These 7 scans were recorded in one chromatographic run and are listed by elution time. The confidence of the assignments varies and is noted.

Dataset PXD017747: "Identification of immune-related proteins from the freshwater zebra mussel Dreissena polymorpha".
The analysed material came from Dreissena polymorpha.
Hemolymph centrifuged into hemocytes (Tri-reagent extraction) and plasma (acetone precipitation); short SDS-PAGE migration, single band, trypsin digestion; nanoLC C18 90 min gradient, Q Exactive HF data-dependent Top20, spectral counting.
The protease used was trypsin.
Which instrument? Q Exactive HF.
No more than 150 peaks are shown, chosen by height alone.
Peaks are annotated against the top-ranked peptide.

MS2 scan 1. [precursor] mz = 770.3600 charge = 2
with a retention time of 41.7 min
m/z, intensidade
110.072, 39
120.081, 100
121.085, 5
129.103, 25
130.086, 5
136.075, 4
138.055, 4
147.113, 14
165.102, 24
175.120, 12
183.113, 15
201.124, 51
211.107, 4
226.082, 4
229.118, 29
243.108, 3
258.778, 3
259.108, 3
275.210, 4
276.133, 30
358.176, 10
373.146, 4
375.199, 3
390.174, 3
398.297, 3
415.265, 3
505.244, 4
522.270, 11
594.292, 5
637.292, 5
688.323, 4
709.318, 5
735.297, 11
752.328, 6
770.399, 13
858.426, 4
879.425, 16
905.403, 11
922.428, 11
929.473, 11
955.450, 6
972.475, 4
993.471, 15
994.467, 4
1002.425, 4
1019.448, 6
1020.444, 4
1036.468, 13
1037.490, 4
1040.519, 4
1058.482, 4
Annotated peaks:
147.113  y1+
522.270  y4+
637.292  y5+
752.328  y6+
922.428  y8+
1036.468  y9+
229.118  b2+
129.103  y1-H2O+
130.086  y1-NH3+
505.244  y4-NH3+
688.323  y6-CH4SO+
735.297  y6-NH3+
858.426  y8-CH4SO+
905.403  y8-NH3+
972.475  y9-CH4SO+
1019.448  y9-NH3+
211.107  b2-H2O+
358.176  b3-H2O+
201.124  a2+
243.108  int. QN
276.133  int. FQ
375.199  int. VFQ
390.174  int. FQN
120.081  immonium F
121.085  immonium F isotope
1020.444  y9-NH3+ isotope
Top hit: EVFQNGLDDGM[Oxidation]K[Carbamyl]K
Confidence: more likely than not, 75%

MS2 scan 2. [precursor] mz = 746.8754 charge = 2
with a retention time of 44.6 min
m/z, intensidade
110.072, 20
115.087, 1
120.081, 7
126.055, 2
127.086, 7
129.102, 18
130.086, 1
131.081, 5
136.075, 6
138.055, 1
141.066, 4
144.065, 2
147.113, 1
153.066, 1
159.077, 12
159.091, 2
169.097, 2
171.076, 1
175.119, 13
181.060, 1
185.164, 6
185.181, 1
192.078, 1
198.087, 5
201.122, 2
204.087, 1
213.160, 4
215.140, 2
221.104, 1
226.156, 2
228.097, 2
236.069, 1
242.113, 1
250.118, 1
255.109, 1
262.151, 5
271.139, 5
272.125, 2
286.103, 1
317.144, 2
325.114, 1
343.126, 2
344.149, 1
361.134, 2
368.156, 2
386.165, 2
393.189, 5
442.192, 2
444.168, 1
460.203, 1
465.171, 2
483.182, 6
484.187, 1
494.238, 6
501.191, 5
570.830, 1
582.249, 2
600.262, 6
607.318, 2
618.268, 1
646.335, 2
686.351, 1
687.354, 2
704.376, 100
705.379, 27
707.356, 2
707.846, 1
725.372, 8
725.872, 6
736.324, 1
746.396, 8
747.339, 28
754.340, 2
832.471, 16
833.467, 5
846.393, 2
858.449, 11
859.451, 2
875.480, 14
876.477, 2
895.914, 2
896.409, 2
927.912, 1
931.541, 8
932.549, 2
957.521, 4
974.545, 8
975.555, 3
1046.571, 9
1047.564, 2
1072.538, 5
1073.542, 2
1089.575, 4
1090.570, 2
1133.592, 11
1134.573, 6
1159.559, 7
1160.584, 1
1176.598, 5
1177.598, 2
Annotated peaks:
175.119  y1+
262.151  y2+
393.189  y3+
494.238  y4+
607.318  y5+
704.376  y6+
875.480  y7+
974.545  y8+
1089.575  y9+
1176.598  y10+
159.077  b2+
317.144  b4+
618.268  b7+
686.351  y6-H2O+
687.354  y6-NH3+
858.449  y7-NH3+
957.521  y8-NH3+
1072.538  y9-NH3+
1159.559  y10-NH3+
141.066  b2-H2O+
198.087  b3-H2O+
386.165  b5-H2O+
501.191  b6-H2O+
600.262  b7-H2O+
131.081  a2+
215.140  int. LT
361.134  int. GTSD
705.379  y6+ isotope
859.451  y7-NH3+ isotope
876.477  y7+ isotope
975.555  y8+ isotope
1073.542  y9-NH3+ isotope
1090.570  y9+ isotope
1177.598  y10+ isotope
Top hit: GTGTSDVK[Carbamyl]PLTMSR
Confidence: highly likely, 90%
PTMs: carbamylation on K8 | Intensity explained: 52% | From protein: Fibrinogen C-terminal domain-containing protein (DPMN_051348, A0A9D4CIY8) | Organism: Dreissena polymorpha | Residues the ladder does not order: G1-T2, G3-T4

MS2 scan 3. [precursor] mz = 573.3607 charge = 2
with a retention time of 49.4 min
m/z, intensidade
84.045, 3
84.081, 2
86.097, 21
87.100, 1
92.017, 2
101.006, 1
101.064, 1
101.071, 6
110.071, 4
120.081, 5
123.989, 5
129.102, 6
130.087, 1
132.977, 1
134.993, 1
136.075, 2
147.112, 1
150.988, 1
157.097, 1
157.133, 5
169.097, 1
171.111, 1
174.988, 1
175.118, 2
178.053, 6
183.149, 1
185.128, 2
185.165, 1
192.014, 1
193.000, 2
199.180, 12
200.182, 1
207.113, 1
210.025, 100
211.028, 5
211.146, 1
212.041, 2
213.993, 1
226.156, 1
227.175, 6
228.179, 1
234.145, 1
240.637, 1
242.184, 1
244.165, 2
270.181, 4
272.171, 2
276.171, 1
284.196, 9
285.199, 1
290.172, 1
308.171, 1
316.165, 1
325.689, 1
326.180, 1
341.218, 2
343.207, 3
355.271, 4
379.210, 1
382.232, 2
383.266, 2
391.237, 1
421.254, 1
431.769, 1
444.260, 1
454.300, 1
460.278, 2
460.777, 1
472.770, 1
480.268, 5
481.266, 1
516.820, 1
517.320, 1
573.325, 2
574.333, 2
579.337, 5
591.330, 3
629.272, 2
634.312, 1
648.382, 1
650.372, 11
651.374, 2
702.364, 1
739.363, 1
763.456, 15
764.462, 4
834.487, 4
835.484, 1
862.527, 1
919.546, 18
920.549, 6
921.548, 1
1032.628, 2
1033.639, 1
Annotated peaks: -
Top hit: unassigned

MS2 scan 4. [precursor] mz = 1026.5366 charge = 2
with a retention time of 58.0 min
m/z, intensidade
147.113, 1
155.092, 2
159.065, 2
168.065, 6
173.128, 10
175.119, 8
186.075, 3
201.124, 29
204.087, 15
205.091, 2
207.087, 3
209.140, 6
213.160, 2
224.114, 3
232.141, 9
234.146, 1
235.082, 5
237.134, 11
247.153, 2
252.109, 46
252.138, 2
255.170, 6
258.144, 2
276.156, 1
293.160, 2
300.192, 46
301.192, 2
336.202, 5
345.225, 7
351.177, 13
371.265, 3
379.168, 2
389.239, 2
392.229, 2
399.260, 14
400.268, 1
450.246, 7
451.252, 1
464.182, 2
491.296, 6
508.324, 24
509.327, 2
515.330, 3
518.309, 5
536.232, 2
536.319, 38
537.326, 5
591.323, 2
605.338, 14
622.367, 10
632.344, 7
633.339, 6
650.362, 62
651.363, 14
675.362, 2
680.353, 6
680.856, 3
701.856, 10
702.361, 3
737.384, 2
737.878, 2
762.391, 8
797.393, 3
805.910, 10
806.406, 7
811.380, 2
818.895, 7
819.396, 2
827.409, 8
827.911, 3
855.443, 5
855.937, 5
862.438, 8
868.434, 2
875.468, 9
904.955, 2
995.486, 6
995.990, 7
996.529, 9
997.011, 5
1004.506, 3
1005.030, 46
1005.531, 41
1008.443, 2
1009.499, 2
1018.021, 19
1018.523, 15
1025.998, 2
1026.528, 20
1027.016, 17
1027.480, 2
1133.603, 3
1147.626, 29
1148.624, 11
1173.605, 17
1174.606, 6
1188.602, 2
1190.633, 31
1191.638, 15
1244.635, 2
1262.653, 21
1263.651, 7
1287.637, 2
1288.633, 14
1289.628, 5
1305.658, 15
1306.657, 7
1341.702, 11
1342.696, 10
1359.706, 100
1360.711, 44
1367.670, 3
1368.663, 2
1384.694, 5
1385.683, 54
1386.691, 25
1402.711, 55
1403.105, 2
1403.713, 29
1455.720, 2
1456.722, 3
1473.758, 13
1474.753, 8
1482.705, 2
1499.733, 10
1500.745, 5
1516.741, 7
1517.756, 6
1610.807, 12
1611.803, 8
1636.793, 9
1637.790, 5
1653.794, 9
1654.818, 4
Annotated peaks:
175.119  y1+
232.141  y2+
345.225  y3+
515.330  y5+
675.362  y6+
762.391  y7+
1133.603  y10+
1190.633  y11+
1305.658  y12+
1402.711  y13+
701.856  y13++
1516.741  y14+
827.409  y15++
201.124  b2+
300.192  b3+
399.260  b4+
536.319  b5+
650.362  b6+
862.438  b8+
1173.605  y11-NH3+
1287.637  y12-H2O+
1288.633  y12-NH3+
1384.694  y13-H2O+
1385.683  y13-NH3+
1499.733  y14-NH3+
1636.793  y15-NH3+
818.895  y15-NH3++
868.434  y16-NH3++
518.309  b5-H2O+
633.339  b6-NH3+
1359.706  b13-H2O+
680.353  b13-H2O++
173.128  a2+
371.265  a4+
508.324  a5+
622.367  a6+
1018.021  precursor-NH3++
209.140  int. VH-CO
213.160  int. IV
224.114  int. HN-CO
237.134  int. VH
252.109  int. HN
336.202  int. VVH
351.177  int. VHN
450.246  int. VVHN
451.252  int. VVHN isotope
509.327  a5+ isotope
537.326  b5+ isotope
651.363  b6+ isotope
680.856  b13-H2O++ isotope
702.361  y13++ isotope
819.396  y15-NH3++ isotope
827.911  y15++ isotope
1018.523  precursor-NH3++ isotope
1174.606  y11-NH3+ isotope
1191.638  y11+ isotope
1289.628  y12-NH3+ isotope
1306.657  y12+ isotope
1360.711  b13-H2O+ isotope
1386.691  y13-NH3+ isotope
1403.713  y13+ isotope
1500.745  y14-NH3+ isotope
1517.756  y14+ isotope
1637.790  y15-NH3+ isotope
Top hit: SIVVHNPDGSK[Carbamyl]LSC[Carbamidomethyl]AVIGR
Confidence: highly likely, 85%
PTMs: carbamylation on K11 and carbamidomethylation on C14 | Intensity explained: 67% | From protein: Superoxide dismutase copper/zinc binding domain-containing protein (DPMN_117744, A0A9D4JL19) | Organism: Dreissena polymorpha | Residues the ladder does not order: S1-I2, S10-L12, A15-V16

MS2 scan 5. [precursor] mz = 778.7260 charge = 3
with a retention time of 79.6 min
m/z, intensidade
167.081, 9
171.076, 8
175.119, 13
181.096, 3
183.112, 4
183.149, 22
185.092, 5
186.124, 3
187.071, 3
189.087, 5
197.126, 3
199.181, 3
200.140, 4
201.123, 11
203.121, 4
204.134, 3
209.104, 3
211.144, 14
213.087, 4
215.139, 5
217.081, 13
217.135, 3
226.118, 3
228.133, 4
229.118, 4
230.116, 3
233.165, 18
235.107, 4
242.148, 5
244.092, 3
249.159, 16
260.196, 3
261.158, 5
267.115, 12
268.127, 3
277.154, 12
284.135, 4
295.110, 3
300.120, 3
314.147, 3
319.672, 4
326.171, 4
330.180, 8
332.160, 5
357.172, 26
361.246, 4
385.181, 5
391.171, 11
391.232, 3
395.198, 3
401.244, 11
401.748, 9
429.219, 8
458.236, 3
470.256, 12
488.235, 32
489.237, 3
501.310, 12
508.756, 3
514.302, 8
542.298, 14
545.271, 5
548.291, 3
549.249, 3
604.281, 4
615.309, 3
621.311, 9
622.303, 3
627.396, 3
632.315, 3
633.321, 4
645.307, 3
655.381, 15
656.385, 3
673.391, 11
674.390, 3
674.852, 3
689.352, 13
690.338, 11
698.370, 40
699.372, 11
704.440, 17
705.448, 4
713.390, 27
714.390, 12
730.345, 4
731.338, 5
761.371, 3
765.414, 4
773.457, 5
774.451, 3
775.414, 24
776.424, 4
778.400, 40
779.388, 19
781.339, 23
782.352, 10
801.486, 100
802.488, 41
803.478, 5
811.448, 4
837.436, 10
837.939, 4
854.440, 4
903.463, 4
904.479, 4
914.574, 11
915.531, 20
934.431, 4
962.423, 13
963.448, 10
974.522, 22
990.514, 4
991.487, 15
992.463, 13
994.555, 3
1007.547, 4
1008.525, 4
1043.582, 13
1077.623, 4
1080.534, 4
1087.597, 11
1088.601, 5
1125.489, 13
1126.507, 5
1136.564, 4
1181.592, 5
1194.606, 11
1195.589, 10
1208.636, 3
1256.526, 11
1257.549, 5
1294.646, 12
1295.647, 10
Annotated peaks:
391.232  y3+
775.414  y6+
903.463  y8+
990.514  y9+
1194.606  y11+
209.104  b2+
621.311  b6+
781.339  b7+
391.171  b7++
991.487  b9+
1195.589  b11+
604.281  b6-NH3+
776.424  y6+ isotope
Top hit: HALNGQC[Carbamidomethyl]PLFGFSGAPWTLMK selected as M+2
Confidence: about even, 50%

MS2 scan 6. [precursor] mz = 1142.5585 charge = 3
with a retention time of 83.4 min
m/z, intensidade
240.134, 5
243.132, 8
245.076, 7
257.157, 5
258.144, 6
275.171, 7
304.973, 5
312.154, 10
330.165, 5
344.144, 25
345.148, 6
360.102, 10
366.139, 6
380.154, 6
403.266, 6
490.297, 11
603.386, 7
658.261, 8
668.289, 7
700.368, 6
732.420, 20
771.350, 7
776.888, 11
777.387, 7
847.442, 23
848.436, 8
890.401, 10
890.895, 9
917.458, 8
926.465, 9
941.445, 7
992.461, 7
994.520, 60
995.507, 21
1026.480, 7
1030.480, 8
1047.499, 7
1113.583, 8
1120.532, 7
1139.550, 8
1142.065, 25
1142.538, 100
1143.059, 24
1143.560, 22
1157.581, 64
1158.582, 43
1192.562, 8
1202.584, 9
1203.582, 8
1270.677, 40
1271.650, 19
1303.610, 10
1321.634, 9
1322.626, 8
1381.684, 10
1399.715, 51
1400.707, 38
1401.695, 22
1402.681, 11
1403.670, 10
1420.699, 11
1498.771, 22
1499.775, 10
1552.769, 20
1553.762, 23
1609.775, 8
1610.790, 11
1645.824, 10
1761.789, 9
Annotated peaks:
275.171  y2+
403.266  y3+
490.297  y4+
603.386  y5+
732.420  y6+
847.442  y7+
994.520  y8+
1157.581  y9+
1270.677  y10+
1399.715  y11+
700.368  y11++
1498.771  y12+
1645.824  y13+
243.132  b2+
330.165  b3+
1192.562  b11+
1321.634  b12+
1420.699  b13+
890.401  b16++
258.144  y2-NH3+
1139.550  y9-H2O+
1381.684  y11-H2O+
312.154  b3-H2O+
658.261  b7-H2O+
771.350  b8-H2O+
1303.610  b12-H2O+
1402.681  b13-H2O+
1761.789  b16-H2O+
245.076  int. DE
344.144  int. EVD
360.102  int. DED
345.148  int. EVD isotope
890.895  b16++ isotope
1158.582  y9+ isotope
1322.626  b12+ isotope
1400.707  y11+ isotope
1499.775  y12+ isotope
Top hit: ELSSSGDIQKFEVDEDFVELYFDELSKQK selected as M+1
Confidence: highly likely, 90%
PTMs: none | Intensity explained: 57% | From protein: Uncharacterized protein (DPMN_108189, A0A9D4QKP6) | Organism: Dreissena polymorpha | Residues the ladder does not order: E1-L2, S4-F11, D14-D16, Q28-K29

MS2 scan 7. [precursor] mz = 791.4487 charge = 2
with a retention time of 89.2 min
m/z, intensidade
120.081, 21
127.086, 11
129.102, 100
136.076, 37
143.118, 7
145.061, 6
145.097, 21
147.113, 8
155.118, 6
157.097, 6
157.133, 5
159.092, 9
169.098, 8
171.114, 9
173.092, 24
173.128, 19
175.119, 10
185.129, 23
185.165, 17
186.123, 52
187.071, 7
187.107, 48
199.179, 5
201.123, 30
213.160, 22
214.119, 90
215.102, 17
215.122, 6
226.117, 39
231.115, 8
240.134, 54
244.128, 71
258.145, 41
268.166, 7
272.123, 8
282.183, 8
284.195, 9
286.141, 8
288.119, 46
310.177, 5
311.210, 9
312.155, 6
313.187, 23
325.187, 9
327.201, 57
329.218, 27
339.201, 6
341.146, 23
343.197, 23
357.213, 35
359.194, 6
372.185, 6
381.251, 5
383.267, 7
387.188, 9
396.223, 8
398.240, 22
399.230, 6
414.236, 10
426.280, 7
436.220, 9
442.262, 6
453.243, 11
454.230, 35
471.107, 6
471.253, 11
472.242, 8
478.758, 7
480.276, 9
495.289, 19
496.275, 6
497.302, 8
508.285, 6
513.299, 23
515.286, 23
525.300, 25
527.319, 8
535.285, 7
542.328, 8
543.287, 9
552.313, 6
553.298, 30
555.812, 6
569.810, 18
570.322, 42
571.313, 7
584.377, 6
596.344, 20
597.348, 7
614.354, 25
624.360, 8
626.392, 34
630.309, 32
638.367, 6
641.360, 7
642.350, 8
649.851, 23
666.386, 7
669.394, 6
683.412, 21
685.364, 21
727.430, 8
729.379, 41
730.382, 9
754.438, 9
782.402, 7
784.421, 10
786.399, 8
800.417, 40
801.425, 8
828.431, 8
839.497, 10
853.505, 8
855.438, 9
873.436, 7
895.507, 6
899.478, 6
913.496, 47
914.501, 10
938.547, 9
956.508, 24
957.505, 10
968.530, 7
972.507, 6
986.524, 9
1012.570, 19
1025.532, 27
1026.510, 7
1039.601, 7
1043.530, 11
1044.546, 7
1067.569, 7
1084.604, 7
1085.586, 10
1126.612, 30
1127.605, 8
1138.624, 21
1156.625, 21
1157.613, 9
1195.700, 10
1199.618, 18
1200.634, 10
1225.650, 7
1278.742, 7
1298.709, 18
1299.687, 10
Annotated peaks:
147.113  y1+
244.128  y2+
343.197  y3+
414.236  y4+
527.319  y5+
626.392  y6+
839.497  y8+
1195.700  y12+
201.123  b2+
387.188  b4+
630.309  b7+
956.508  b10+
129.102  y1-H2O+
226.117  y2-H2O+
325.187  y3-H2O+
396.223  y4-H2O+
173.128  a2+
359.194  a4+
957.505  b10+ isotope
Top hit: VTADVGSLVNVLAVD[Dehydrated]K
Confidence: more likely than not, 70%